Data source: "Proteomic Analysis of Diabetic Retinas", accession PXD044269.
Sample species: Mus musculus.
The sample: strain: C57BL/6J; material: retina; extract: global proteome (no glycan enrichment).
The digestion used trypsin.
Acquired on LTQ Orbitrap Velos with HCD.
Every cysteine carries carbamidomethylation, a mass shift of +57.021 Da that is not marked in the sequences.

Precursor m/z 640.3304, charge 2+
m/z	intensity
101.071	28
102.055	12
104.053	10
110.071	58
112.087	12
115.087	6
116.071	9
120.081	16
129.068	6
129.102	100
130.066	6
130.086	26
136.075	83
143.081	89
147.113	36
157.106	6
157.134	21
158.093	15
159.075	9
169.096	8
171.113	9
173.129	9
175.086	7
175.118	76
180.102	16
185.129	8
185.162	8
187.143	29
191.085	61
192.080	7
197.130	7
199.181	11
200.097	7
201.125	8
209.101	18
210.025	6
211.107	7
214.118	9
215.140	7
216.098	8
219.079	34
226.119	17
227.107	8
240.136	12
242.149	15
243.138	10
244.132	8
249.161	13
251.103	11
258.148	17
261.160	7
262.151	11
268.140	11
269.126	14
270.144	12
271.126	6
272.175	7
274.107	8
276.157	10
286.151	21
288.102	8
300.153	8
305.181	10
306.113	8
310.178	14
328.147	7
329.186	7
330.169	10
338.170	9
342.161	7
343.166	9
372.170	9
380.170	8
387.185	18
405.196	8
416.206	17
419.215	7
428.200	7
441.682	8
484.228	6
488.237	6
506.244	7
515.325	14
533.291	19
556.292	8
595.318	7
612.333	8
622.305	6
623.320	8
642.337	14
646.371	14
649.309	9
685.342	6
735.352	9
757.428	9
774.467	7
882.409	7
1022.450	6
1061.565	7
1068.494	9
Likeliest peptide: SMSSLQIKEEK - very strong, 99%
Calculated monoisotopic mass: 1278.6490 Da
Bonds covered: 7 of 10
Source protein: ATP-dependent RNA helicase DDX19A (Ddx19a, Q61655)
Position in protein: 19-29
Taxon: Mus musculus
Measured neutral mass: 1278.646 Da
Assigned peaks: 101.071 is Imm-Q, 102.055 is Imm-E, 104.053 is Imm-M, 129.102 is y1-H2O, 130.086 is y1-NH3, 147.113 is y1, 191.085 is a2, 219.079 is b2, 258.148 is y2-H2O, 276.157 is y2, 288.102 is b3-H2O, 306.113 is b3, 387.185 is y3-H2O, 405.196 is y3, 533.291 is y4, 646.371 is y5, 1061.565 is y9